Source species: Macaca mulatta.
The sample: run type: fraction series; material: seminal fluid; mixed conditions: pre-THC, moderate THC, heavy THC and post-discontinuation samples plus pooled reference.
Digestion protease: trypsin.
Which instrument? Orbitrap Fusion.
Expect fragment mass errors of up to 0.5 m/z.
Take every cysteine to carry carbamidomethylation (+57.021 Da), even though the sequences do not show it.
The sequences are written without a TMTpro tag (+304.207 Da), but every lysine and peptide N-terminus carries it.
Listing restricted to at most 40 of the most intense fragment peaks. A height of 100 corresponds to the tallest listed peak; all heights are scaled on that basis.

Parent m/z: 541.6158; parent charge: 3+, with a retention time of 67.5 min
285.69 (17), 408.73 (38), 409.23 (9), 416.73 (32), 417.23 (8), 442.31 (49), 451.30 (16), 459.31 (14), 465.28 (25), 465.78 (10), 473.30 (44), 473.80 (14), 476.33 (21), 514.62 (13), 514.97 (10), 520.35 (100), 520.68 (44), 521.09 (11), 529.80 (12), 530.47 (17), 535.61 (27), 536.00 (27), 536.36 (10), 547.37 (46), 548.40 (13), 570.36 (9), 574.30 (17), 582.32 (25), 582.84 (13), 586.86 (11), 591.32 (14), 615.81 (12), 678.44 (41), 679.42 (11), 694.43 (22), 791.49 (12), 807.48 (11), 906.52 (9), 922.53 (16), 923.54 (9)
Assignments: 476.33 is y4; 547.37 is y5; 678.44 is y6; 791.49 is y7; 906.52 is y8; 591.32 is y10(2+); 442.31 is b1; 570.36 is b2; 285.69 is b2(2+); 416.73 is b4(2+); 473.30 is b5(2+); 574.30 is b7(2+); 459.31 is y4-NH3; 529.80 is b6-H2O(2+); 536.00 is precursor-H2O(3+); 548.40 is y5 M+1; 679.42 is y6 M+1
Assignment: HQM(+15.99)DLMATLSR
Probability: 90%
Runners-up: HQMDLM(+15.99)ATLSR (10%)
The peaks do not settle the modification site.
Cleavages seen: 7 of 10 | Measured neutral mass: 1621.826 Da | Order taken from the database: T8-R11